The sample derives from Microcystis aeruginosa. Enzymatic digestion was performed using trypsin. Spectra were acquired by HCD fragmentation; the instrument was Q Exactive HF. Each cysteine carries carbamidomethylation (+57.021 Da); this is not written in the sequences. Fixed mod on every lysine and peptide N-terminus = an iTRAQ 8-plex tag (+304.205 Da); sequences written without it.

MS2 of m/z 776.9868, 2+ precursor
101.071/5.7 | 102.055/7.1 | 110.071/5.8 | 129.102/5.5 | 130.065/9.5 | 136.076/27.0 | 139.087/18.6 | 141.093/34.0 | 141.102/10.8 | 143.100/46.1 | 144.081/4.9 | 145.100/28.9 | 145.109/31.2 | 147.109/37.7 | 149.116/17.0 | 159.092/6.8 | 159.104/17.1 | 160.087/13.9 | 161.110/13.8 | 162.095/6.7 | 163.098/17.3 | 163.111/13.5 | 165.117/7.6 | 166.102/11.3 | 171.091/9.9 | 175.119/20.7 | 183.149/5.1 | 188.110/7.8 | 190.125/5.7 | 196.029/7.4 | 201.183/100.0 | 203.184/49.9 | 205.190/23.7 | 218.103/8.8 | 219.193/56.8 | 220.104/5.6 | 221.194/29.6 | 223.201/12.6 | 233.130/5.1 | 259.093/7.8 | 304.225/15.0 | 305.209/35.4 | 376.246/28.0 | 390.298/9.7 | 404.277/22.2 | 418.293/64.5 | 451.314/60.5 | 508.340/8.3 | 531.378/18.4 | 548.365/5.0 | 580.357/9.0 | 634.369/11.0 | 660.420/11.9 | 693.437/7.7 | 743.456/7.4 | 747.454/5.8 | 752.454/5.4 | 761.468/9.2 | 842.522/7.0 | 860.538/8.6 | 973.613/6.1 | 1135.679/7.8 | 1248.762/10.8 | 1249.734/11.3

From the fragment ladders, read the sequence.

The precursor at m/z 776.9868, charge 2+, has a neutral mass of 1551.959 Da.

y series (read from the C-terminus; start 19.018, water plus a proton):
y1 451.314: +432.296 = K(+304.21)
y2 580.357: +129.043 = E
y3 693.437: +113.080 = L/I
y? 1135.679: +442.242 = residues not identified by this step
Beyond the last y ion, up to the whole peptide (MH+): 417.29 = L/I with the terminal +304.21

Beginning at a proton (1.007), read the b ions from the N-terminus:
b1 418.293: +417.286 = L/I with the terminal +304.21
b2 531.378: +113.085 = L/I
b3 660.420: +129.042 = E
b4 747.454: +87.034 = S
b5 860.538: +113.084 = L/I
b6 973.613: +113.075 = L/I
Subtracting water and the last b ion from MH+: 561.34 = a gap (could be E + K(+304.21), in either order)

Spectrum assigned to LLESILEK (calc. 1551.970 Da). Telling L from I takes more than these masses.

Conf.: confident
Labelled peaks: immonium E = 102.06, intact tag = 305.21, a1 = 390.30, b1 = 418.29, y1 = 451.31, b2 = 531.38, y2 = 580.36, b3 = 660.42, y3 = 693.44, b4 = 747.45, b5-H2O = 842.52, b5 = 860.54, b6 = 973.61, y7 = 1135.68